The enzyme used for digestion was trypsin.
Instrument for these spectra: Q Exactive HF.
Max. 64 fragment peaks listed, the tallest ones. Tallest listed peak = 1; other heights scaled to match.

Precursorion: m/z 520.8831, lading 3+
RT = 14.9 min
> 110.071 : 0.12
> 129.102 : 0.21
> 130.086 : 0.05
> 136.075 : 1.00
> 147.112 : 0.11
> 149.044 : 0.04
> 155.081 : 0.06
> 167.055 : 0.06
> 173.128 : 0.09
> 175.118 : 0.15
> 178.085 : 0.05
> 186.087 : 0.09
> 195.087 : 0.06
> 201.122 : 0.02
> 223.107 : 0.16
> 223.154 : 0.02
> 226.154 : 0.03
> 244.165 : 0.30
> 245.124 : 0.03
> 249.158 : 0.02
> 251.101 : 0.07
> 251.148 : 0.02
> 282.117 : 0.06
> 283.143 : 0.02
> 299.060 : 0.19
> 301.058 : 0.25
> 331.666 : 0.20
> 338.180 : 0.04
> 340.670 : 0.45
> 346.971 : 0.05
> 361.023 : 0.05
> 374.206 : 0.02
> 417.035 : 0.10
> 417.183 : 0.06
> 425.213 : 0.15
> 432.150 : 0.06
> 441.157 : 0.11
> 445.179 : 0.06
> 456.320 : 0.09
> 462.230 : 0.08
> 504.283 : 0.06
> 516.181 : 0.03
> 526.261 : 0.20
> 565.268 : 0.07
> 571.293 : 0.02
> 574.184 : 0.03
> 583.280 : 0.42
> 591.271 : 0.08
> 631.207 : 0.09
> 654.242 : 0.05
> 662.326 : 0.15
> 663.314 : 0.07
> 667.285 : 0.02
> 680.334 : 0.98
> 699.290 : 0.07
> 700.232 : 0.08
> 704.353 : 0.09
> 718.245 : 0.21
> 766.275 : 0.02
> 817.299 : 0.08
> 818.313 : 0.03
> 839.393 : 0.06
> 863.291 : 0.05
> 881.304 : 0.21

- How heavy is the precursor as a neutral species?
  1559.627 Da, calculated as (m/z − 1.00728) × 3.

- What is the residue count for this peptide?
  14 residues long.

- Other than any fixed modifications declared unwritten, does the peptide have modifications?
  Yes. To be listed: oxidation on M6.

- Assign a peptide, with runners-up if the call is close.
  {"YSGHSM[Oxidation]SDPGTSYR": 0.99}

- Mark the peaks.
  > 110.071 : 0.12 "imm H"
> 129.102 : 0.21 "?"
> 130.086 : 0.05 "?"
> 136.075 : 1.00 "imm Y"
> 147.112 : 0.11 "?"
> 149.044 : 0.04 "?"
> 155.081 : 0.06 "int(PG)"
> 167.055 : 0.06 "?"
> 173.128 : 0.09 "?"
> 175.118 : 0.15 "y1"
> 178.085 : 0.05 "?"
> 186.087 : 0.09 "?"
> 195.087 : 0.06 "int(GH)"
> 201.122 : 0.02 "?"
> 223.107 : 0.16 "a2"
> 223.154 : 0.02 "?"
> 226.154 : 0.03 "?"
> 244.165 : 0.30 "?"
> 245.124 : 0.03 "?"
> 249.158 : 0.02 "?"
> 251.101 : 0.07 "b2"
> 251.148 : 0.02 "?"
> 282.117 : 0.06 "int(SGH)"
> 283.143 : 0.02 "y5-H2O 2+"
> 299.060 : 0.19 "?"
> 301.058 : 0.25 "?"
> 331.666 : 0.20 "y6-H2O 2+"
> 338.180 : 0.04 "y2"
> 340.670 : 0.45 "y6 2+"
> 346.971 : 0.05 "?"
> 361.023 : 0.05 "?"
> 374.206 : 0.02 "?"
> 417.035 : 0.10 "?"
> 417.183 : 0.06 "a4"
> 425.213 : 0.15 "y3"
> 432.150 : 0.06 "b8-H2O 2+"
> 441.157 : 0.11 "b8 2+"
> 445.179 : 0.06 "b4"
> 456.320 : 0.09 "?"
> 462.230 : 0.08 "?"
> 504.283 : 0.06 "?"
> 516.181 : 0.03 "?"
> 526.261 : 0.20 "y4"
> 565.268 : 0.07 "y5-H2O"
> 571.293 : 0.02 "?"
> 574.184 : 0.03 "?"
> 583.280 : 0.42 "y5"
> 591.271 : 0.08 "?"
> 631.207 : 0.09 "?"
> 654.242 : 0.05 "?"
> 662.326 : 0.15 "y6-H2O"
> 663.314 : 0.07 "y6-NH3"
> 667.285 : 0.02 "y13-CH4SO 2+"
> 680.334 : 0.98 "y6"
> 699.290 : 0.07 "y13 2+"
> 700.232 : 0.08 "?"
> 704.353 : 0.09 "?"
> 718.245 : 0.21 "?"
> 766.275 : 0.02 "b7"
> 817.299 : 0.08 "?"
> 818.313 : 0.03 "?"
> 839.393 : 0.06 "?"
> 863.291 : 0.05 "b8-H2O"
> 881.304 : 0.21 "b8"

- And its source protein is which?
  Pyruvate dehydrogenase E1 component subunit alpha (A0A7M7TEJ1), residues 354 to 367 (not unique: other genes encoding it, 2).

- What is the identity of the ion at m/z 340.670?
  That peak, m/z 340.670, is y6 2+: the last 6 residues (PGTSYR), charge 2+.

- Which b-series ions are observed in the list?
  b2, b4, b7 and b8.